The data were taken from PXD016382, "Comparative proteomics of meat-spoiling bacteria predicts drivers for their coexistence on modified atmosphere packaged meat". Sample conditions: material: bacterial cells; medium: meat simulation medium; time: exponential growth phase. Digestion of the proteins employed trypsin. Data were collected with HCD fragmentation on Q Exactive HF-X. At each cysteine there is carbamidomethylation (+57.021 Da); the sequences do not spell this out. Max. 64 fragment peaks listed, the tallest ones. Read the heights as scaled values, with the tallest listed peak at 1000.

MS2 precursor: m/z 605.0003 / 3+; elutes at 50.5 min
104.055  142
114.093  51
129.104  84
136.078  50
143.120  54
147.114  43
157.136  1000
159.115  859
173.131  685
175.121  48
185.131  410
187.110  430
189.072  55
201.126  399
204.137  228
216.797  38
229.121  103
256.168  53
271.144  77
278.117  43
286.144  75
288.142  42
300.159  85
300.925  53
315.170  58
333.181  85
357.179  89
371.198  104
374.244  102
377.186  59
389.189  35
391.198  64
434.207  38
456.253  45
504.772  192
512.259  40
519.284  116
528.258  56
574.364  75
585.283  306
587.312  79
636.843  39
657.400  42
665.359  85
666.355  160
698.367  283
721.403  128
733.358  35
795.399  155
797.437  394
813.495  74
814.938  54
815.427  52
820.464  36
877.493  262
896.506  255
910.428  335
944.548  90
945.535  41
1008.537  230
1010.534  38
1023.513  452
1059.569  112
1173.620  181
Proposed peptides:
#1 AIADLGVNYVVIGHSER, probability 0.99
Calculated mass: 1811.9530 Da | Error: +14.4 ppm | Share of listed intensity explained: 39% | Backbone bonds with an ion: 14 of 16 | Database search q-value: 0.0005 | From protein: Triosephosphate isomerase (tpiA, A0A1D2K0X9) | Protein positions: 82-98 | Termini: one end was not made by the enzyme
Marked peaks:
* 136.078 = Imm-Y
* 157.136 = a2
* 175.121 = y1
* 185.131 = b2
* 256.168 = b3
* 271.144 = int(GVN)
* 286.144 = int(DLG)
* 300.159 = int(IAD)
* 357.179 = int(ADLG)
* 371.198 = b4
* 377.186 = int(VNY)
* 391.198 = y3
* 434.207 = int(GVNY)
* 528.258 = y4
* 585.283 = y5
* 587.312 = y10^2
* 636.843 = y11^2
* 665.359 = y12^2
* 698.367 = y6
* 797.437 = y7
* 814.938 = y15^2
* 896.506 = y8
* 1059.569 = y9
* 1173.620 = y10